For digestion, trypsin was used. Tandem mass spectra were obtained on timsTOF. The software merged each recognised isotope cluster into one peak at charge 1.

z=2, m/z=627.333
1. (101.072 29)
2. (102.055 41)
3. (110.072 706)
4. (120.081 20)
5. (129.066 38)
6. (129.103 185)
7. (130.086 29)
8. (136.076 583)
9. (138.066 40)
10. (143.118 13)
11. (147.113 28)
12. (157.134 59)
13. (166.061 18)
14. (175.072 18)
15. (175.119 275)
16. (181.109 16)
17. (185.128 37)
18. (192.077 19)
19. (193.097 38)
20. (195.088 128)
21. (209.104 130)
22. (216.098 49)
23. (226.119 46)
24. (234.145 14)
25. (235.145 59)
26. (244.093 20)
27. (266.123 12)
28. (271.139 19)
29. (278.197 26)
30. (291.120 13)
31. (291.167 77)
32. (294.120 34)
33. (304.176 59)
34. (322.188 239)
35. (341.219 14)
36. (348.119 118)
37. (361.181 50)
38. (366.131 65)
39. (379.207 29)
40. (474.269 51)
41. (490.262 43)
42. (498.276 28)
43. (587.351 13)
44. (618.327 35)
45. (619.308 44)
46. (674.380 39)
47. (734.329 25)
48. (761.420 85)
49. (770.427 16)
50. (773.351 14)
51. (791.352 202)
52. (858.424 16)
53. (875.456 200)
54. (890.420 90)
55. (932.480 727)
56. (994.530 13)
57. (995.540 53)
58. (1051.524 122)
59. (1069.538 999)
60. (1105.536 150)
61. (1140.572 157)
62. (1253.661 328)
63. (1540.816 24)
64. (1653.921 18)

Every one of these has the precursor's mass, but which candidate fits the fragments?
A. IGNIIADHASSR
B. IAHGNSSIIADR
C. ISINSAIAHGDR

B, sequence IAHGNSSIIADR. Match counts for b and y ions: 2 for A, 13 for B and 3 for C.

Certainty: 99%
Ion assignments:
  110.07 imm H
  157.13 a2
  175.07 SS internal
  175.12 y1
  181.11 AH-CO internal
  185.13 b2
  195.09 HG internal
  209.10 AH internal
  266.12 AHG internal
  304.18 b3-H2O
  322.19 b3
  361.18 y3
  379.21 b4
  474.27 y4
  587.35 y5
  618.33 precursor-H2O^2
  674.38 y6
  761.42 y7
  858.42 y8-NH3
  875.46 y8
  932.48 y9
  1051.52 y10-H2O
  1069.54 y10
  1140.57 y11
  1253.66 precursor